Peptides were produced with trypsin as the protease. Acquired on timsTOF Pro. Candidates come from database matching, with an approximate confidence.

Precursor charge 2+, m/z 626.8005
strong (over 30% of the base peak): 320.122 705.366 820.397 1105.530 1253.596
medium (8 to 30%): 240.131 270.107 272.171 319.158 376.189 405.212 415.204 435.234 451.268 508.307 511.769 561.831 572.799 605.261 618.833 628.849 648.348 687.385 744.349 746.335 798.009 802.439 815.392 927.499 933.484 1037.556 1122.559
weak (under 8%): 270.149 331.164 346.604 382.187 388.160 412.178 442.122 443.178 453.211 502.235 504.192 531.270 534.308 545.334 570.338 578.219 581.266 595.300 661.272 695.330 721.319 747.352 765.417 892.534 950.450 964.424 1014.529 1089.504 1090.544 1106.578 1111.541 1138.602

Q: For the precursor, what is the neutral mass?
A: 1251.586 Da, obtained as 2 × (m/z − 1.00728).

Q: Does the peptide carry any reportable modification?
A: Yes. On the peptide: deamidation on N2.

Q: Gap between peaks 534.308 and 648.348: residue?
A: The separation is 114.040, consistent with asparagine (N) at residue mass 114.043.

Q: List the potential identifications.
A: FN[+0.9840]GIDGNVYPR
Certainty: confident, 98%
Other contenders: n/a

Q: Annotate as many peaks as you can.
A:
y2 272.171
y3 435.234
y4 534.308
y5 648.348
y6 705.366
y7 820.397
y8 933.484
y10 1105.530
b3 320.122
b6 605.261
b4-H2O 415.204
b9-NH3 964.424

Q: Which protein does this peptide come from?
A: SusC/RagA family TonB-linked outer membrane protein (BKM63_08000, A0A1J7BVV5), residues 971 to 981 (not unique: other genes encoding it, 1).

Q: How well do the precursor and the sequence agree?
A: The deviation from the calculated m/z of 626.8015 is -1.6 ppm.